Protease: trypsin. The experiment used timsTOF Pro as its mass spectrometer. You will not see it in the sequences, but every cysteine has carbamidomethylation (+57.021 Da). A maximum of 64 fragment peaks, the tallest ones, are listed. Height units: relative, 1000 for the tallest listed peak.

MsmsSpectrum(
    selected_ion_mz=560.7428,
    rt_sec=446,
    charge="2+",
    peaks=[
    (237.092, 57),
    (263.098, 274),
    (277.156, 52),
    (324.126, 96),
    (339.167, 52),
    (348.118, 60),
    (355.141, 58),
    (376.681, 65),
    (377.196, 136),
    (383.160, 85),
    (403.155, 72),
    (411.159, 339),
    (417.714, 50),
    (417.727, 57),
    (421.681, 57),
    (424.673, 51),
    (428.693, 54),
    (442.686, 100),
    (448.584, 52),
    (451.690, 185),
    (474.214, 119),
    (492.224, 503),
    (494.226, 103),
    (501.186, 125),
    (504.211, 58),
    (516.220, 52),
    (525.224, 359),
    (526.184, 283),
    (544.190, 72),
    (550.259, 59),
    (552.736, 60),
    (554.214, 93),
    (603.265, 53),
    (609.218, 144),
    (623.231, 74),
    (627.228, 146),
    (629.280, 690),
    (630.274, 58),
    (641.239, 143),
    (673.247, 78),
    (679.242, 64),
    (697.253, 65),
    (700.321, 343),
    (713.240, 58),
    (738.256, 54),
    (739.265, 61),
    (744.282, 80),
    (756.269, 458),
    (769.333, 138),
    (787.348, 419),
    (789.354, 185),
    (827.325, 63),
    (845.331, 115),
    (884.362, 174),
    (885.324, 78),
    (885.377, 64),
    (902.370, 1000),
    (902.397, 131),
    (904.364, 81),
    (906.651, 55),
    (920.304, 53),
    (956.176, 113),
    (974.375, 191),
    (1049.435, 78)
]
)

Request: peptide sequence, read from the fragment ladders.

Taking the precursor at m/z 560.7428 with its charge of 2+, we get a neutral mass of 1119.471 Da.

For the y series, read from the C-terminus and start from water plus a proton (19.018):
y(n) 377.196: +358.178 = a gap that this step does not resolve
y(n) 492.224: +115.028 = D
y(n) 629.280: +137.056 = H
y(n) 700.321: +71.041 = A
y(n) 787.348: +87.027 = S
y(n) 902.370: +115.022 = D
y(n) 1049.435: +147.065 = F
What remains between the final y ion and the whole peptide (MH+)? 71.04 = A

Stepping through the b ions from the N-terminus, beginning from a proton (1.007):
b(n) 744.282: +743.275 = a gap that this step does not resolve
b(n) 845.331: +101.049 = T
b(n) 974.375: +129.044 = E
How far from the last b ion to MH+ minus water? 128.09 = K

The matched peptide is AFDSAHDTEK, calculated mass 1119.483 Da.

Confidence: almost certain, 99%
Annotated peaks: 377.20 = y3 +TEK; 492.22 = y4 +D; 629.28 = y5 +H; 700.32 = y6 +A; 787.35 = y7 +S; 902.37 = y8 +D; 451.69 = y8^2+; 1049.44 = y9 +F; 525.22 = y9^2+; 744.28 = b7; 845.33 = b8 +T; 974.38 = b9 +E; 474.21 = y4-18; 769.33 = y7-18; 884.36 = y8-18; 442.69 = y8-18^2+; 516.22 = y9-18^2+; 403.16 = b4-18; 827.33 = b8-18; 263.10 = int(FD); 324.13 = int(AHD); 411.16 = int(DSAH)